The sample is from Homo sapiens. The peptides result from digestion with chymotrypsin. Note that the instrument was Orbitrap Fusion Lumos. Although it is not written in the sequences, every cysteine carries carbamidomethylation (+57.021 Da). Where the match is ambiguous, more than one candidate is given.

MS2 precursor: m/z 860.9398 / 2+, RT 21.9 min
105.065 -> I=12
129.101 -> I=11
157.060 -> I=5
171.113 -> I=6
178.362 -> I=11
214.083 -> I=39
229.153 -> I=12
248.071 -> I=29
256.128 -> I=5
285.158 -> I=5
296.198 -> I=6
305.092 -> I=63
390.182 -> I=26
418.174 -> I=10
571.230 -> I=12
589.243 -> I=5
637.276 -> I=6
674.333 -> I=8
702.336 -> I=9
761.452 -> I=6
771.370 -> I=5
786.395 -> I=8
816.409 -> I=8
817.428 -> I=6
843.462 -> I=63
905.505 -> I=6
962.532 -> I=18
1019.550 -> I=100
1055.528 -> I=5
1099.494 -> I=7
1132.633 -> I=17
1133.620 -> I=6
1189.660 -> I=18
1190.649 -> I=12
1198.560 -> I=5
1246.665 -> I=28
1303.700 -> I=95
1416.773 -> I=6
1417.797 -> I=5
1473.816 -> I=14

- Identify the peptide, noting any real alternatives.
  SCGIGGGIGGGSSRISSVL
Conf.: 0.99

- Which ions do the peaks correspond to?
  int. GI = 171.113, b2 = 248.071, int. GIGG = 285.158, b3 = 305.092, a4 = 390.182, b4 = 418.174, b7-H2O = 571.230, b7 = 589.243, a8 = 674.333, b8 = 702.336, y7 = 761.452, b18-H2O(2+) = 786.395, y18(2+) = 817.428, y9 = 905.505, y10 = 962.532, y11 = 1019.550, y12 = 1132.633, y13 = 1189.660, y14 = 1246.665, y15 = 1303.700, y16 = 1416.773, y17 = 1473.816

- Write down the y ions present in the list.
  y7, y9, y10, y11, y12, y13, y14, y15, y16, y17 and y18.